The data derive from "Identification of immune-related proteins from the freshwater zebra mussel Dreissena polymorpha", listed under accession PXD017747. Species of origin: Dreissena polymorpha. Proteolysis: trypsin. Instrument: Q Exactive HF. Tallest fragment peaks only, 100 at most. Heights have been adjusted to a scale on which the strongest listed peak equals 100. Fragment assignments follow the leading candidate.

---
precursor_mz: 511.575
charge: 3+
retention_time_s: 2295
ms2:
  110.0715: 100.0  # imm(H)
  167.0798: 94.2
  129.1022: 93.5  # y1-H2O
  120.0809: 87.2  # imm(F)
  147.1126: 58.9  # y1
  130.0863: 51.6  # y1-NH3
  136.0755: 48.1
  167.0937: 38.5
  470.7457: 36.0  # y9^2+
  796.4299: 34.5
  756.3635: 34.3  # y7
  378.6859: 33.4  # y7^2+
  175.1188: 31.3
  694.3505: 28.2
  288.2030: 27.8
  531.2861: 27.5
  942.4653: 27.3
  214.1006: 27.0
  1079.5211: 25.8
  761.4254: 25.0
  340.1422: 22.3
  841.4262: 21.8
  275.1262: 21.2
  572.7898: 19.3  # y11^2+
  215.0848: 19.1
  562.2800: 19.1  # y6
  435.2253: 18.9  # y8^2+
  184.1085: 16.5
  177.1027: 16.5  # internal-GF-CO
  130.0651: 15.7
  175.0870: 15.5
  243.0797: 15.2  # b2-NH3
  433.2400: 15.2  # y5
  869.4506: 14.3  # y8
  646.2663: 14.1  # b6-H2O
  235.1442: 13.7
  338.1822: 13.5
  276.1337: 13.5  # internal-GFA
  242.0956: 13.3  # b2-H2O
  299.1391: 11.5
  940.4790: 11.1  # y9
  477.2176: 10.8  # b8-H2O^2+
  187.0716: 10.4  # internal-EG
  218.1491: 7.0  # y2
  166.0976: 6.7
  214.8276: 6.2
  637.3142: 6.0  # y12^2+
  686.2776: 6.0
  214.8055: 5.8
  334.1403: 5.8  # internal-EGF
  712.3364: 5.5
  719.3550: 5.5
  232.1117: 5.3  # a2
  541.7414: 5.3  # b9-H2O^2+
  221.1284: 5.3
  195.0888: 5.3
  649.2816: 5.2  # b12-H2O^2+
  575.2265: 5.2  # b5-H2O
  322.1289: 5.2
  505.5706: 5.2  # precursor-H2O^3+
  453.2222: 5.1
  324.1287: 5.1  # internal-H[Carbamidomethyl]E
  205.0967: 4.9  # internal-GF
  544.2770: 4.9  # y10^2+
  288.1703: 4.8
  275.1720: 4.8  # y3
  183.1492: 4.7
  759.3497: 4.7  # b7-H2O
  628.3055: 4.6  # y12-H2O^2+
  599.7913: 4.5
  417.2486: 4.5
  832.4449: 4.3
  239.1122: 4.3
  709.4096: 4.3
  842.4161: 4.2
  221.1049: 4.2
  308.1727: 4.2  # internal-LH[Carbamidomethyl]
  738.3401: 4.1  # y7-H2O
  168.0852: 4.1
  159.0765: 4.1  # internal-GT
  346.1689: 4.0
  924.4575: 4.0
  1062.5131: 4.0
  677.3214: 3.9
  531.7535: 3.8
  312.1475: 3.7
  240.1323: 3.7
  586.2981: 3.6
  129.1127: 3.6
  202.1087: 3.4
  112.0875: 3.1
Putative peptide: QMEGFALH[Carbamidomethyl]EGTGAK
Confidence: 0.90
Also possible: -
Modifications: carbamidomethylation on H8
Formula: C65H101N19O22S
Intensity explained: 51%
Bonds covered: 11 of 13
Neutral mass: 1531.703 Da
Order taken from the database: Q1-M2, G10-T11